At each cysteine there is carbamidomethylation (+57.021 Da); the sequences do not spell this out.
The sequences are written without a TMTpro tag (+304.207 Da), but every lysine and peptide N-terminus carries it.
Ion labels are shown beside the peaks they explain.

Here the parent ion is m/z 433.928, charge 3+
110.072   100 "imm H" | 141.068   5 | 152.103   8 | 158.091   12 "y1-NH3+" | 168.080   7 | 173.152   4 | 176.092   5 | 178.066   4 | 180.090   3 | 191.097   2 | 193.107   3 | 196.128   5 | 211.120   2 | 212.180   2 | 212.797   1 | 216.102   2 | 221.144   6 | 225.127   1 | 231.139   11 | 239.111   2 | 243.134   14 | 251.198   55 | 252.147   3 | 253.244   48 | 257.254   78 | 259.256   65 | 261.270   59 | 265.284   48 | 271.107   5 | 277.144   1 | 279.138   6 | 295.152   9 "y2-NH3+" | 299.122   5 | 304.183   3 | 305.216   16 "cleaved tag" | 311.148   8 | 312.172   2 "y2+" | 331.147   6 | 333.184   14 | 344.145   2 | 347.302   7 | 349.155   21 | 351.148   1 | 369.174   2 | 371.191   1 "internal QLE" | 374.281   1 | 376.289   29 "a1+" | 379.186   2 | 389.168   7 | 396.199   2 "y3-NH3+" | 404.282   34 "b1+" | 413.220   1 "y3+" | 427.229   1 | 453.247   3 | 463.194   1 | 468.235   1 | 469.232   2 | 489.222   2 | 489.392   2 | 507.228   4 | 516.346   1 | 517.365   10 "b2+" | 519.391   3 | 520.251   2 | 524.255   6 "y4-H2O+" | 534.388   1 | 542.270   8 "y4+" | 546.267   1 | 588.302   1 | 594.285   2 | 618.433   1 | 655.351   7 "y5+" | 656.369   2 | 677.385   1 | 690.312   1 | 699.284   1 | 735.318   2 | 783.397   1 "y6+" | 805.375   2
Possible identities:
#1 VLQLETHR | secure
Theoretical neutral mass: 1298.7631 Da | Explained intensity: 29% | Bond coverage: 6 of 7 | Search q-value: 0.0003 | Measured neutral mass: 1298.762 Da

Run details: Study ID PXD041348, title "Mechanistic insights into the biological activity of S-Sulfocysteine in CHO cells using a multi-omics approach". Source organism: Cricetulus griseus. Experimental condition: run type: fraction series; strain: CHO-K1 GS; material: cells; extract: tryptic peptides, high pH reversed-phase fraction; fraction: fraction 3. The digestion used trypsin. The instrument in this experiment was timsTOF Pro.